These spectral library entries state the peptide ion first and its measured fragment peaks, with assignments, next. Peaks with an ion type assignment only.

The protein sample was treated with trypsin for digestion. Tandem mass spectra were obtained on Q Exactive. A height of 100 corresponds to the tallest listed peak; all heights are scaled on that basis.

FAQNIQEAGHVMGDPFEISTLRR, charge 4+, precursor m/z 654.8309
191.118 100 a2
219.113 42 b2
258.108 12 int EAG
266.126 10 int AGH
294.156 5 int GHV
314.146 13 int AQN
329.145 3 int QEA
347.171 16 b3
356.193 17 int QNI
365.194 5 int AGHV
374.171 6 int PFE
395.167 5 int EAGH
444.187 4 b4-NH3
461.215 5 b4
559.819 42 y9++
632.384 5 y5
711.363 19 y12++
728.440 5 y6-NH3
745.467 4 y6
760.898 6 y13++
857.938 5 y15++
893.458 5 y16++
957.976 4 y17++
1118.632 31 y9
Confidence: 99%

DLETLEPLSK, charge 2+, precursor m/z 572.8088
84.045 5 immonium E-H2O
84.082 5 immonium K-NH3
86.097 24 immonium L/I
88.040 2 a1
102.056 8 immonium E
129.103 4 y1-H2O
147.113 2 y1
183.150 4 int PL-CO
187.144 2 int TL-CO
201.124 100 a2
211.145 5 int PL
213.087 3 int ET-H2O
215.140 4 int TL
216.135 2 y2-H2O
229.119 22 b2
231.098 1 int ET
234.145 15 y2
243.134 4 int LE
280.166 2 int PLS-H2O
298.177 4 int PLS
358.161 4 b3
441.198 3 b4-H2O
444.282 41 y4
459.209 1 b4
554.284 1 b5-H2O
555.315 7 y5-H2O
686.409 6 y6
787.457 11 y7
898.489 3 y8-H2O
916.499 7 y8
Confidence: 99%